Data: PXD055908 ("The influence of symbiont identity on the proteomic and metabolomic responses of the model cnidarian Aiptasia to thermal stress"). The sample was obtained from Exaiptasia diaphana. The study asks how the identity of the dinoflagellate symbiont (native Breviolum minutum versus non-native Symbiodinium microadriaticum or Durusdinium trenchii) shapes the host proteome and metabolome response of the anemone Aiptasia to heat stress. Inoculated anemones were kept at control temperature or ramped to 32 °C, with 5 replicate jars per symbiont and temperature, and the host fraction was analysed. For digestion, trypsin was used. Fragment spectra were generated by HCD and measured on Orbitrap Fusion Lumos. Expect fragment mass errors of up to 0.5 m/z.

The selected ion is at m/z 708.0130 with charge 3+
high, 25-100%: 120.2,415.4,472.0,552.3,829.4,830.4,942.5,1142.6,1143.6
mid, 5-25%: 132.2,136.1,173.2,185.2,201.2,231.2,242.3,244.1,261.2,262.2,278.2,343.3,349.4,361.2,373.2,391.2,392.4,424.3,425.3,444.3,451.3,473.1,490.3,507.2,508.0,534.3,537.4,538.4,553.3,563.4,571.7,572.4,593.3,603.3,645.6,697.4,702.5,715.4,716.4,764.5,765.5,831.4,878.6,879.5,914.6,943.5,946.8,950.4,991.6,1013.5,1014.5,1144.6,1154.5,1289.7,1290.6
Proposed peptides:
* [+57.0215]-HGQATYNLAEFLVENM[+15.9949]VL | 0.45
* H[+57.0215]GQATYNLAEFLVENM[+15.9949]VL | 0.25
Localization is not certain.
Labelled peaks for the leading candidate: 132.2 -> y1 | 231.2 -> y2 | 451.3 -> b4 | 552.3 -> b5 | 715.4 -> b6 | 829.4 -> b7 | 415.4 -> b7^2 | 942.5 -> b8 | 472.0 -> b8^2 | 1013.5 -> b9 | 507.2 -> b9^2 | 1142.6 -> b10 | 571.7 -> b10^2 | 1289.7 -> b11 | 645.6 -> b11^2 | 946.8 -> b16^2 | 603.3 -> y5-H2O | 534.3 -> b5-H2O | 697.4 -> b6-H2O | 120.2 -> imm. F | 136.1 -> imm. Y | 553.3 -> b5 iso1 | 716.4 -> b6 iso1 | 830.4 -> b7 iso1 | 943.5 -> b8 iso1 | 1014.5 -> b9 iso1 | 1143.6 -> b10 iso1 | 1290.6 -> b11 iso1